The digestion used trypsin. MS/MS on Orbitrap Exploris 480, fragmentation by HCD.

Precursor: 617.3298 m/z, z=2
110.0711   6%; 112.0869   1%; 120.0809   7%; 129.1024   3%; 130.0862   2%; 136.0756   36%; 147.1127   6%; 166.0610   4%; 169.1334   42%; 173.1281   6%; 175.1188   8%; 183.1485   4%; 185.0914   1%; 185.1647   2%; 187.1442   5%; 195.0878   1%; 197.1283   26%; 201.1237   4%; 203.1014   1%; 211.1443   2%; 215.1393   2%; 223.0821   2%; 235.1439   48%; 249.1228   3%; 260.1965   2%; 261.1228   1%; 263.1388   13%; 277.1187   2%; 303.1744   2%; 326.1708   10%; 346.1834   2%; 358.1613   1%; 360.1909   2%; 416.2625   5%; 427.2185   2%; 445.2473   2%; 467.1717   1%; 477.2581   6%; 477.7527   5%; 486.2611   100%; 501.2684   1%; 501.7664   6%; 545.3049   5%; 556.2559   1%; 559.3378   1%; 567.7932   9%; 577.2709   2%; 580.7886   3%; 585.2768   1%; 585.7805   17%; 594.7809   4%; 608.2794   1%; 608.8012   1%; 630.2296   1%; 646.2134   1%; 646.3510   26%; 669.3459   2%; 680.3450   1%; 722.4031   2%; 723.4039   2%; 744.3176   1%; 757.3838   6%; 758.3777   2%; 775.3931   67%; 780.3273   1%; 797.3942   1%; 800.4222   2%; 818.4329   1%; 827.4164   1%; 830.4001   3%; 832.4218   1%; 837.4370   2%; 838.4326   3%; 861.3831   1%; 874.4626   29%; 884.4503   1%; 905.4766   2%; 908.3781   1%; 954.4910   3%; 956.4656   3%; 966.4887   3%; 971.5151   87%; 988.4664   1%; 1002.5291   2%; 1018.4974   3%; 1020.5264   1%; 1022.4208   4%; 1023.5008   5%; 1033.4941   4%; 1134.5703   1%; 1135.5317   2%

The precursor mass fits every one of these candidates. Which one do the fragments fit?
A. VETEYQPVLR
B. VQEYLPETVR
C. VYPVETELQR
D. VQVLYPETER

C, i.e. VYPVETELQR. Looking at matched b and y ions, we get 3 for A, 3 for B, 13 for C and 3 for D.

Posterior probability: 99%
Ion assignments:
  175.1188 y1
  303.1744 y2
  416.2625 y3
  545.3049 y4
  646.3510 y5
  775.3931 y6
  874.4626 y7
  971.5151 y8
  486.2611 y8++
  1134.5703 y9
  567.7932 y9++
  263.1388 b2
  360.1909 b3
  757.3838 y6-H2O
  954.4910 y8-NH3
  477.2581 y8-H2O++
  477.7527 y8-NH3++
  235.1439 a2
  169.1334 internal PV-CO
  197.1283 internal PV
  261.1228 internal YP
  326.1708 internal PVE
  427.2185 internal PVET
  669.3459 internal PVETEL
  112.0869 imm R-NH3
  136.0756 imm Y